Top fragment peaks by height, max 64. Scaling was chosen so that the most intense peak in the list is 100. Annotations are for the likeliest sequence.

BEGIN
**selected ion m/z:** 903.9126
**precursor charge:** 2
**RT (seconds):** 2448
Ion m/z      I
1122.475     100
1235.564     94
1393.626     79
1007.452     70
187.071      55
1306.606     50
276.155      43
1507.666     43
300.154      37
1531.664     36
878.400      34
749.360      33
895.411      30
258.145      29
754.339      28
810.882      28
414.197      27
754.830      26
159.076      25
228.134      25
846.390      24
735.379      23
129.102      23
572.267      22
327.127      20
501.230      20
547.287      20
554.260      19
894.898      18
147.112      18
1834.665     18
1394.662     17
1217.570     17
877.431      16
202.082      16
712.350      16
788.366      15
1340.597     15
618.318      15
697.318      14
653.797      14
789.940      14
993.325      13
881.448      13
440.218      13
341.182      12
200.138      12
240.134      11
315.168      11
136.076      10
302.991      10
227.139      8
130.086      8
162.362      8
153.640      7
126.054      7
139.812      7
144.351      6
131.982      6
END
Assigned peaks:
129.102,y1-H2O
130.086,y1-NH3
147.112,y1
159.076,a2
187.071,b2
200.138,int(LN-CO)
202.082,int(NS)
228.134,int(LN)
258.145,y2-H2O
276.155,y2
300.154,b3
315.168,int(LNS)
414.197,b4
501.230,b5
547.287,y4
554.260,b6-H2O
572.267,b6
618.318,y5
653.797,y11^2
697.318,y12^2
749.360,y6
754.339,y13^2
810.882,y14^2
846.390,y15^2
878.400,y7
894.898,p-H2O^2
1007.452,y8
1122.475,y9
1235.564,y10
1306.606,y11
1393.626,y12
1507.666,y13
1531.664,b14
Best match: DALNSALDEEMARDEK [near certain, 99%]
Mods: none
Molecular formula: C72H119N21O31S
Error: +0.3 ppm
Share of listed intensity explained: 75%
Bond coverage: 14 of 15
Source protein: Pyruvate dehydrogenase E1 component subunit beta (LOC103507242, A0A3Q0INT3)
Location: 30-45
Residues the ladder does not order: R13-D14

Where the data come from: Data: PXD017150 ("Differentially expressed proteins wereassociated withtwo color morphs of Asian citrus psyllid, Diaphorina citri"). The biological source of the sample is Diaphorina citri. Digestion was done with trypsin. The instrument in this experiment was Q Exactive.